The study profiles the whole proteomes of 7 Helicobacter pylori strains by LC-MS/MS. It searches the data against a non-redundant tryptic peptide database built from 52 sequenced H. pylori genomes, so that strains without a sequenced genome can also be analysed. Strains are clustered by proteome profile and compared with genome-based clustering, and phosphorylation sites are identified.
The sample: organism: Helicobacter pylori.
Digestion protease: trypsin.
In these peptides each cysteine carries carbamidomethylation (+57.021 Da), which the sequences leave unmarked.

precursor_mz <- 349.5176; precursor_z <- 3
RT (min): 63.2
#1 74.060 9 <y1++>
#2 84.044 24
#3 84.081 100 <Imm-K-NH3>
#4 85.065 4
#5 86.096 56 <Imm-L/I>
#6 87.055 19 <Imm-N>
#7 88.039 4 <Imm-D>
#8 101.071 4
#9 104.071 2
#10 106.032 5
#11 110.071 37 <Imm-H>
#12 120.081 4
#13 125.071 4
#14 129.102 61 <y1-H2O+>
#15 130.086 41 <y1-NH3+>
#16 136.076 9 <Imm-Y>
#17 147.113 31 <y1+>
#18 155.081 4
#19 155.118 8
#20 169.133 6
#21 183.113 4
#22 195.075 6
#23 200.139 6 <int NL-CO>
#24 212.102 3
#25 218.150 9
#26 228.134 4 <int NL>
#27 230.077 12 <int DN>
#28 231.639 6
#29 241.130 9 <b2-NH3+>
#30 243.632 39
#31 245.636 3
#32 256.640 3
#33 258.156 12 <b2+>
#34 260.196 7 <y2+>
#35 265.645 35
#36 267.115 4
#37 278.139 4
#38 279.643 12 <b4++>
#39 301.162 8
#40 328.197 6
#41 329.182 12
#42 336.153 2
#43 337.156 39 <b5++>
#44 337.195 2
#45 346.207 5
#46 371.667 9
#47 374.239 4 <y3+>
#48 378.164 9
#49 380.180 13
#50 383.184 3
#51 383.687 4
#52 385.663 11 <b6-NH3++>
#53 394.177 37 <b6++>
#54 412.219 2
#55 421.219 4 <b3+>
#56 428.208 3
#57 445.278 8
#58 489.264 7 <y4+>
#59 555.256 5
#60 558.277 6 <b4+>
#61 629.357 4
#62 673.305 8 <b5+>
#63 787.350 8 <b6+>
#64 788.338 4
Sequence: TRYHDNLK 0.99
Modifications: none
Monoisotopic mass: 1045.5305 Da
Mass error: +0.5 ppm
Observed mass: 1045.531 Da
Order not fixed by the main ion series: T1-R2